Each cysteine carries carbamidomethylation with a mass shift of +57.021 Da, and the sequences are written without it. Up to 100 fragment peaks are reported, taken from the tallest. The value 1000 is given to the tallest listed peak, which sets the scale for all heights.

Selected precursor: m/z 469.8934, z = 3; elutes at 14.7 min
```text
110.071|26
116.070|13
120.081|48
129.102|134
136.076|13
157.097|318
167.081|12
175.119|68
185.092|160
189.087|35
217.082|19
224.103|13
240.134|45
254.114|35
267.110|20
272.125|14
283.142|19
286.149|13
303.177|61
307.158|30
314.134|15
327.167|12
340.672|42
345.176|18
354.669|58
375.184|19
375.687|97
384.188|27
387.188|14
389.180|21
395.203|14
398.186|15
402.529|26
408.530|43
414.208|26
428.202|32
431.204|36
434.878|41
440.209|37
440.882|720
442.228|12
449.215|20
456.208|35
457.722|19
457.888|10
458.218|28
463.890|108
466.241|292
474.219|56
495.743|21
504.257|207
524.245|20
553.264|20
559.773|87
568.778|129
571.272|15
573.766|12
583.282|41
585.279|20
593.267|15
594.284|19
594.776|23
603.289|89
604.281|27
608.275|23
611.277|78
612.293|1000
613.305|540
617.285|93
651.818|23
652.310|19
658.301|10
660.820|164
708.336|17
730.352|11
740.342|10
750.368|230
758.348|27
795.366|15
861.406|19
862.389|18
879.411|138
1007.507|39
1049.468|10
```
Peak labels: {"y9++": 612.293, "y10+++": 440.882, "y4": 613.305, "a2": 157.097, "y3": 466.241, "y5": 750.368, "y7++": 504.257, "y10++": 660.820, "b2": 185.092, "y6": 879.411, "y8++": 568.778, "prec-H2O+++": 463.890, "y5++": 375.687, "b10++": 617.285, "y9-H2O++": 603.289, "y8-H2O++": 559.773, "y1": 175.119, "y2": 303.177, "SEKE internal": 474.219, "imm(F)": 120.081, "y9+++": 408.530, "y7": 1007.507, "y6++": 440.209, "y6-H2O++": 431.204, "SE-CO internal": 189.087, "b3-H2O": 254.114, "y4++": 307.158, "imm(H)": 110.071, "b10-H2O++": 608.275, "y10-H2O++": 651.818, "y7-NH3++": 495.743, "b7-H2O++": 389.180, "y3-NH3": 449.215, "EH internal": 267.110, "EKEH internal": 524.245, "SE internal": 217.082, "y6-H2O": 861.406, "y10-NH3++": 652.310, "SEK internal": 345.176, "y6-NH3": 862.389, "PSEKEH internal": 708.336, "b7++": 398.186, "PSE internal": 314.134, "b7": 795.366, "PSEKE internal": 571.272, "b3": 272.125, "KEH internal": 395.203, "EKE internal": 387.188, "y2-NH3": 286.149, "imm(Y)": 136.076, "b2-H2O": 167.081, "SEK-H2O internal": 327.167, "PSEK internal": 442.228, "b6": 658.301}
Assignment: SPSEKEHFYQR
Match confidence: high, 99%
Intensity explained: 86%; Measured neutral mass: 1406.658 Da

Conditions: The sample: run type: standard. Fragmentation | HCD. Origin: chemical peptide synthesis.